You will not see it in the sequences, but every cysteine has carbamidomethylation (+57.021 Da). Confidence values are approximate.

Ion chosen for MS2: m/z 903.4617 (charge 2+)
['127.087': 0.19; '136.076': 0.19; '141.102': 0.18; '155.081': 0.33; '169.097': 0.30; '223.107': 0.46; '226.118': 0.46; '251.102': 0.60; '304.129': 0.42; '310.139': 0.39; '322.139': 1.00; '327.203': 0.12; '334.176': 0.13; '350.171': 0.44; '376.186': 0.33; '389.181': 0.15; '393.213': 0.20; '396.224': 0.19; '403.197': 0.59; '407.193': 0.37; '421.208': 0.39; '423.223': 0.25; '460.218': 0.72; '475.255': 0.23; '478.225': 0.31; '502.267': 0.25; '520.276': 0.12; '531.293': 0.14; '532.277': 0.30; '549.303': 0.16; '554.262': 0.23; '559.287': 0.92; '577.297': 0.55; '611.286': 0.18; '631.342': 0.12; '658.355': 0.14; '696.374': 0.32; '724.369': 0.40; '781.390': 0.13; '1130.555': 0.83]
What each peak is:
- GP-CO internal, 127.087
- imm(Y), 136.076
- PA-CO internal, 141.102
- GP internal, 155.081
- PA internal, 169.097
- a2, 223.107
- GPA internal, 226.118
- b2, 251.102
- b3-H2O, 304.129
- PPD internal, 310.139
- b3, 322.139
- AVVG internal, 327.203
- YAV internal, 334.176
- y3, 350.171
- y4-H2O, 389.181
- a4, 393.213
- b4-H2O, 403.197
- y4, 407.193
- b4, 421.208
- PPDI internal, 423.223
- b5-H2O, 502.267
- b5, 520.276
- a6, 549.303
- PPDIM internal, 554.262
- b6-H2O, 559.287
- b6, 577.297
- PPDIMG internal, 611.286
- b7-H2O, 658.355
- y11, 1130.555
Top hit: SYAVVGVPPDIMGIGPAY (strong)
PTMs: none; Chemical formula: C84H128N18O24S; Mass error: +1.0 ppm; Matched intensity: 77%; From protein: 3-ketoacyl-CoA thiolase, peroxisomal (ACAA1, P09110); Protein's organism: Homo sapiens; Measured neutral mass: 1804.909 Da

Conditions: Derived from Homo sapiens. How were the ions fragmented? By HCD.